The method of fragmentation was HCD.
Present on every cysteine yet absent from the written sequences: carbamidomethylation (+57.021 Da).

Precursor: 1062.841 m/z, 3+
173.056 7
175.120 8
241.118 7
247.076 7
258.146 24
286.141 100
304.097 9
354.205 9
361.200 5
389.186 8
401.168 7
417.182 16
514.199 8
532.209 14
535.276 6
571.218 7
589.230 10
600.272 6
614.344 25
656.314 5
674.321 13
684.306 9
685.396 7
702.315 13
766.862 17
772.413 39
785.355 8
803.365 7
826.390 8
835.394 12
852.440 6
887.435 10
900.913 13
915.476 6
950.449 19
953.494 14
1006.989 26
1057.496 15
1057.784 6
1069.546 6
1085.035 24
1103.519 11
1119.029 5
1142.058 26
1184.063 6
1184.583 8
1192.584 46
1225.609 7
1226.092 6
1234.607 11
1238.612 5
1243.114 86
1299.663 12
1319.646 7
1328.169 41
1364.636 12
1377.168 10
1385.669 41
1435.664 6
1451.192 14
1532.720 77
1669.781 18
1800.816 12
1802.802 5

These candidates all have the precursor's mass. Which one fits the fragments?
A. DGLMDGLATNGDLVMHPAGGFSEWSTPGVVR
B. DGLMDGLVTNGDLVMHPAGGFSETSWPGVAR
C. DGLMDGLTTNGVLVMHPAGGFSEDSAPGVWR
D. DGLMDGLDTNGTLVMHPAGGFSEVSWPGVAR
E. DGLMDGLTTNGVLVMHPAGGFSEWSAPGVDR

Answer: C

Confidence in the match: confident, 99%
Identified fragments: b2 (173.056) | y1 (175.120) | MD internal (247.076) | a3 (258.146) | b3 (286.141) | MDG internal (304.097) | y2 (361.200) | a4 (389.186) | b4 (417.182) | b5-H2O (514.199) | b5 (532.209) | b6-H2O (571.218) | b6 (589.230) | y5 (614.344) | a7 (674.321) | b7-H2O (684.306) | b7 (702.315) | y15 2+ (766.862) | y7 (772.413) | b8-H2O (785.355) | b8 (803.365) | y16-H2O 2+ (826.390) | y16 2+ (835.394) | y8 (887.435) | y17 2+ (900.913) | y18 2+ (950.449) | y19 2+ (1006.989) | y21 2+ (1085.035) | y10 (1103.519) | y22 2+ (1142.058) | y23-NH3 2+ (1184.063) | y23 2+ (1192.584) | y24 2+ (1243.114) | y26-NH3 2+ (1319.646) | y26 2+ (1328.169) | y13 (1364.636) | y27-NH3 2+ (1377.168) | y27 2+ (1385.669) | y14 (1435.664) | y28 2+ (1451.192) | y15 (1532.720) | y16 (1669.781) | y17 (1800.816)